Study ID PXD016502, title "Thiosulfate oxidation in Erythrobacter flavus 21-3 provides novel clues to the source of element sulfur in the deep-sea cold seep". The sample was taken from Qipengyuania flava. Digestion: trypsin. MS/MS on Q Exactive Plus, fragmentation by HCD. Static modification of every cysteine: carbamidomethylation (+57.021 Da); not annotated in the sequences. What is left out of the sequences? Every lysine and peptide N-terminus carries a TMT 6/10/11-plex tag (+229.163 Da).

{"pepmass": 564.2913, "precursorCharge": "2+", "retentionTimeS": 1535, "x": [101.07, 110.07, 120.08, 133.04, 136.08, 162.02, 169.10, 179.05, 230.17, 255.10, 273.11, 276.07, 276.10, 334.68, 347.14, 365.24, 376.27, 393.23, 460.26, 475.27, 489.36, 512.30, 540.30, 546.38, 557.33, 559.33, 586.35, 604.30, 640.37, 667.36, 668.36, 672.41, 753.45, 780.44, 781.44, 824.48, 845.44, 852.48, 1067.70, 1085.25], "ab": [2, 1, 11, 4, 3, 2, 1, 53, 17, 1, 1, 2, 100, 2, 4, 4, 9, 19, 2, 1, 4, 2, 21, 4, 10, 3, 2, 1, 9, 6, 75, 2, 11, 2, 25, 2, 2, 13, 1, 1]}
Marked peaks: 179.05: y1 +C | 276.10: y2 +P | 347.14: y3 +A | 393.23: b1 +Y | 540.30: b2 +F | 668.36: b3 +Q | 781.44: b4 +I | 852.48: b5 +A | 365.24: a1 | 512.30: a2 | 640.37: a3 | 753.45: a4 | 824.48: a5 | 169.10: int AP | 101.07: Imm-Q | 120.08: Imm-F | 133.04: Imm-C(cam) | 136.08: Imm-Y | 230.17: cleaved tag
Best hit: YFQIAPC
How sure: confident
Molecular formula: C50[13C]4H79N10[15N]O13S
Theoretical neutral mass: 1126.5684 Da
Explained intensity: 86%
Protein match: Aspartate--tRNA(Asp/Asn) ligase (aspS, A0A5P6NDT0)
Peptide ends: one end was not made by the enzyme
Stretches of unproven order: none